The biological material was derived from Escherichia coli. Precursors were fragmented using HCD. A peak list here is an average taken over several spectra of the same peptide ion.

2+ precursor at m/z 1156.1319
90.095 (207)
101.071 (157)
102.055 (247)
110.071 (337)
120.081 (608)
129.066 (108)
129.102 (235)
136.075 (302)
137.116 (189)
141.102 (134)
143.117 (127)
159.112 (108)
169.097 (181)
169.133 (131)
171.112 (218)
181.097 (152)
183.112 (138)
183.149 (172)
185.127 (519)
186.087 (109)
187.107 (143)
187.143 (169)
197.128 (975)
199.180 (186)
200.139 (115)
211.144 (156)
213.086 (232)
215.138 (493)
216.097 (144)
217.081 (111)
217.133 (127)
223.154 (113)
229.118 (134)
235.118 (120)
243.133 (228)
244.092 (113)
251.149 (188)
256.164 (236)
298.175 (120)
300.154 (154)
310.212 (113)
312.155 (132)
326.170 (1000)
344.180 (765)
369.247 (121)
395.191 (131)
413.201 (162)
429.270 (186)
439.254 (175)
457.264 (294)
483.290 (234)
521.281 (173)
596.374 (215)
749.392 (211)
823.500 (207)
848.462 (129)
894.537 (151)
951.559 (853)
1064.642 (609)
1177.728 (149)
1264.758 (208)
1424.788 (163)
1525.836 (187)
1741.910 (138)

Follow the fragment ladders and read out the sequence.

The uncharged mass of the precursor at m/z 1156.1319 (2+) is 2310.249 Da.

Here is the y series, read from the C-terminus and starting from water plus a proton (19.018):
y1 185.127: +166.109 = R(+10.01)
y2 256.164: +71.037 = A
y3 369.247: +113.083 = L/I
y4 483.290: +114.043 = N
y5 596.374: +113.084 = L/I
y7 823.500: +227.126 = a gap that fits A + R, or L/I + N, or Q + V (order open)
y8 894.537: +71.037 = A
y9 951.559: +57.022 = G
y10 1064.642: +113.083 = L/I
y11 1177.728: +113.086 = L/I
y12 1264.758: +87.030 = S
y? 1424.788: +160.030 = a gap that fits C + G (order open)
y? 1525.836: +101.048 = T
y? 1741.910: +216.074 = a gap that fits C + L/I, or D + T, or E + S (order open)
Delta (MH+ - last y): 569.35 = a gap (residues unknown)

From the N-terminus, the b series, with one proton (1.007) as its origin:
b2 215.138: +214.131 = a gap that fits L/I + T (order open)
b3 344.180: +129.042 = E
b4 457.264: +113.084 = L/I

From b 457.264, y 1741.910 and the neutral mass: 113.09 = L/I

What the steps support is (214.131 Da)ELL(216.074 Da)T(160.030 Da)SLLGA(227.126 Da)LNLAR[Label:13C(6)15N(4)]; they leave the rest open. Read L as L or I.

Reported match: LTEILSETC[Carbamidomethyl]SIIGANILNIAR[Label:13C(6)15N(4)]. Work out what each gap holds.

LT accounts for the 214.131 gap (calc. 214.132).
SE accounts for the 216.074 gap (calc. 216.075).
C[Carbamidomethyl] accounts for the 160.030 gap (calc. 160.031).
NI accounts for the 227.126 gap (calc. 227.127).
Calculated mass 2310.249 Da; observed 2310.249 Da.

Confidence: firm
Ion assignments:
185.127	y1
256.164	y2
369.247	y3
483.290	y4
596.374	y5
823.500	y7
894.537	y8
951.559	y9
1064.642	y10
1177.728	y11
1264.758	y12
1424.788	y13
1525.836	y14
1741.910	y16
215.138	b2
344.180	b3
457.264	b4
197.128	b2-H2O
326.170	b3-H2O
439.254	b4-H2O
187.143	a2
429.270	a4
101.071	int GA-CO
129.066	int GA
143.117	int IG-CO
171.112	int IG
186.087	int AN
217.081	int SE
243.133	int EI
102.055	imm(E)